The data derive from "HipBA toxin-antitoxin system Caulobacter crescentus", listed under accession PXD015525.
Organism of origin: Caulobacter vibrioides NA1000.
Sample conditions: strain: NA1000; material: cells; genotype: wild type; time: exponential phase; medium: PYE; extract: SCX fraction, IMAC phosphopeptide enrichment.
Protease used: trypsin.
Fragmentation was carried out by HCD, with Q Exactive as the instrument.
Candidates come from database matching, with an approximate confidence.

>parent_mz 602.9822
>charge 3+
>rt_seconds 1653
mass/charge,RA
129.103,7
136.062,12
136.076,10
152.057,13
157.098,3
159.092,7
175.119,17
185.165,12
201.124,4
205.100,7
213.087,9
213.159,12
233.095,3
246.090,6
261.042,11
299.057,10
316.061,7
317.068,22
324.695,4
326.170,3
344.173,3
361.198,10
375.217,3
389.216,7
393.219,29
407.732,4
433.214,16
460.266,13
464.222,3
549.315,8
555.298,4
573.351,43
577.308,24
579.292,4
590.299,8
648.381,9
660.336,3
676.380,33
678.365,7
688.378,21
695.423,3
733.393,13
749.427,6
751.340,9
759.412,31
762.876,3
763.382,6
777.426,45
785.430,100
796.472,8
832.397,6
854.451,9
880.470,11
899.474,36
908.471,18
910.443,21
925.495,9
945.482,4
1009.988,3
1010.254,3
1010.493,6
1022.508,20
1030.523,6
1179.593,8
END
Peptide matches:
  GRYSIVTMNPDLVWR: near certain, 99%
Calculated mass: 1805.9247 Da | Mass error: +0.1 ppm | Intensity explained: 70% | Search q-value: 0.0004 | From protein: Anthranilate synthase component 1 (trpE, A0A0H3C9J6) | Position in protein: 60-74 | Precursor neutral mass: 1805.925 Da | Order not shown by the fragments: G1-S4
Ion assignments: 136.08 Y immonium, 159.09 W immonium, 175.12 y1, 185.17 internal-IV-CO, 201.12 internal-SI, 205.10 internal-TM-CO, 213.09 internal-PD, 213.16 internal-IV, 233.10 internal-TM, 246.09 internal-MN, 326.17 internal-PDL, 344.17 y2-NH3, 361.20 y2, 389.22 b7^2+, 393.22 y6^2+, 460.27 y3, 464.22 b4, 549.32 a5, 573.35 y4, 577.31 b5, 648.38 a6, 676.38 b6, 688.38 y5, 749.43 a7, 759.41 b7-H2O, 777.43 b7, 785.43 y6, 880.47 a8, 899.47 y7, 908.47 b8, 1022.51 b9, 1030.52 y8